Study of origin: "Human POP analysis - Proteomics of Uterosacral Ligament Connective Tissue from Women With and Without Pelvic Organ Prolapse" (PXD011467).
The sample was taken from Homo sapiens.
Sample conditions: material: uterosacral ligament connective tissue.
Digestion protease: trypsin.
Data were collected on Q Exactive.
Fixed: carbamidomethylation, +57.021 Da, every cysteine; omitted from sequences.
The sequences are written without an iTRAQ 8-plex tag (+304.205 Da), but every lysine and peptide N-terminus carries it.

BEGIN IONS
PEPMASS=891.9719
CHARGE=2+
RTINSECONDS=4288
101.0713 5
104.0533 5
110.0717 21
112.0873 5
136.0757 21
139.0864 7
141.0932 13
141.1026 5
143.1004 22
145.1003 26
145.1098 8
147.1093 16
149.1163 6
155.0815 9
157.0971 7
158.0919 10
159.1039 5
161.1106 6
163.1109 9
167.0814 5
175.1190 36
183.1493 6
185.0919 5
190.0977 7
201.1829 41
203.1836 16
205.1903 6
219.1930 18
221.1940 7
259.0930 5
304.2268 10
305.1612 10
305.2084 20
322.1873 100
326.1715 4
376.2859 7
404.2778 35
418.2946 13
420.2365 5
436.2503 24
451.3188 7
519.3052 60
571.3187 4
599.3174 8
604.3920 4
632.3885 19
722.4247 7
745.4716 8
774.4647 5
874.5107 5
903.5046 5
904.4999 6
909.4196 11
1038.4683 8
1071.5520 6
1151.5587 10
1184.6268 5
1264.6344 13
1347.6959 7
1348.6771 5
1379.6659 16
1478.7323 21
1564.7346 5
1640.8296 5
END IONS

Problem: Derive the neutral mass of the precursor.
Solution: Neutral mass: 1781.929 Da; formula: (m/z − 1.00728) × 2.

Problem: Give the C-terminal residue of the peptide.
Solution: Arginine (R).

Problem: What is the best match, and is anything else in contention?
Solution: VDIIENQVMDFR, almost certain, 99%

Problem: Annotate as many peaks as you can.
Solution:
- 175.1190: y1
- 322.1873: y2
- 909.4196: y7
- 1038.4683: y8
- 1151.5587: y9
- 1264.6344: y10
- 1379.6659: y11
- 404.2778: b1
- 519.3052: b2
- 632.3885: b3
- 745.4716: b4
- 874.5107: b5
- 158.0919: y1-NH3
- 305.1612: y2-NH3
- 376.2859: a1
- 604.3920: a3
- 101.0713: Q immonium
- 104.0533: M immonium
- 112.0873: R-NH3 immonium